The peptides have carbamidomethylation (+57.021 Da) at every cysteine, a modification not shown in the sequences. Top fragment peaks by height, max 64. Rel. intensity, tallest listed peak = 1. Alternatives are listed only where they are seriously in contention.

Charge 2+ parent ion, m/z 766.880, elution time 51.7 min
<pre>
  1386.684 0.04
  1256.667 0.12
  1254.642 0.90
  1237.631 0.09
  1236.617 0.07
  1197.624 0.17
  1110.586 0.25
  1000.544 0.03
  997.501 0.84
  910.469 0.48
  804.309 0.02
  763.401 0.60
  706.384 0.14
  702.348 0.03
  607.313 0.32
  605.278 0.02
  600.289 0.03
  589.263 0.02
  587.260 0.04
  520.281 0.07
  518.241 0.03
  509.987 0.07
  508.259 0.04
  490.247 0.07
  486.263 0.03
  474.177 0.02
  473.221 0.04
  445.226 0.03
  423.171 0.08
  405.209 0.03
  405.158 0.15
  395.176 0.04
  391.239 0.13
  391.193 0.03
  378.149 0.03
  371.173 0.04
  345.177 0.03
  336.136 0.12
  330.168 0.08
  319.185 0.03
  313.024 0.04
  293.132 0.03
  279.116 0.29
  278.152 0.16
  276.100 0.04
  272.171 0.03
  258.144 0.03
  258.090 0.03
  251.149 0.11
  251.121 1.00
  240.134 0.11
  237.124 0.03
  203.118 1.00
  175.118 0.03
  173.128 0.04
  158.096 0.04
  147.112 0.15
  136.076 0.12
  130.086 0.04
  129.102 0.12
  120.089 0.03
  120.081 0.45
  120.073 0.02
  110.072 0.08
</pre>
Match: FMGSLSFGVSELMK (99%)
Modifications: none; Formula: C69H109N15O20S2; Share of listed intensity explained: 75%; Bond coverage: 12 of 13; Protein's organism: Homo sapiens; Order not fixed by the main ion series: F1-M2
Fragment ions: 251.121 a2; 1254.642 y12; 997.501 y9; 763.401 y7; 910.469 y8; 120.081 imm. F; 607.313 y5; 279.116 b2; 1110.586 y10; 1197.624 y11; 278.152 y2; 405.158 b4-18; 147.112 y1; 706.384 y6; 391.239 y3; 336.136 b3; 129.102 y1-18; 240.134 internal-GSL-18; 1237.631 y12-18 iso1; 330.168 internal-SEL; 423.171 b4; 490.247 y9-18(2+); 1236.617 y12-18; 520.281 y4; 130.086 y1-17; 395.176 a4; 276.100 internal-MGS; 518.241 b5-18; 258.090 internal-MGS-18; 345.177 internal-GSLS; 258.144 internal-GSL; 605.278 b6-18

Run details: Sample source (organism): Homo sapiens. Spectra were acquired by HCD fragmentation.